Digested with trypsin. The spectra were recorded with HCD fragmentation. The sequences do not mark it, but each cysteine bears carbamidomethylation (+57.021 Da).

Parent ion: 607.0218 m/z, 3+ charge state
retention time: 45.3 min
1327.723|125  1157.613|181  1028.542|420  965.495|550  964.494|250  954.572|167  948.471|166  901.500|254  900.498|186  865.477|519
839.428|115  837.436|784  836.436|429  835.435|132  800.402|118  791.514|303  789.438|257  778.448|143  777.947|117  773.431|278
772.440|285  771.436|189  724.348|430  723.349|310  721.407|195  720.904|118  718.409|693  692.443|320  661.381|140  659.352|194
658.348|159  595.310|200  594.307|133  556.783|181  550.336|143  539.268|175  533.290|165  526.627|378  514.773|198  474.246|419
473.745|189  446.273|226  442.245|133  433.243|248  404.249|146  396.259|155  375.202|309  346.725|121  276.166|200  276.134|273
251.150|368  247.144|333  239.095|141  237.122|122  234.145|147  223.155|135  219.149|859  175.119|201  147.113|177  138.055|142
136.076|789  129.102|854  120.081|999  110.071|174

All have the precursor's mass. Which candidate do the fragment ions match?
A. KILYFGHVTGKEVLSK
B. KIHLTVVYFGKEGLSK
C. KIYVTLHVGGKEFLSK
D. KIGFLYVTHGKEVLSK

Answer B: KIHLTVVYFGKEGLSK. Matched b and y ions by option: 3 for A, 18 for B, 6 for C and 4 for D.

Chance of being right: 99%
What each peak is: 147.11 is y1; 234.15 is y2; 404.25 is y4; 533.29 is y5; 661.38 is y6; 718.41 is y7; 865.48 is y8; 433.24 is y8++; 1028.54 is y9; 514.77 is y9++; 1327.72 is y12; 720.90 is y13++; 789.44 is y14++; 526.63 is y14+++; 692.44 is b6; 346.73 is b6++; 791.51 is b7; 396.26 is b7++; 954.57 is b8; 129.10 is y1-H2O; 110.07 is imm. H; 120.08 is imm. F; 136.08 is imm. Y; 721.41 is y13++ 13C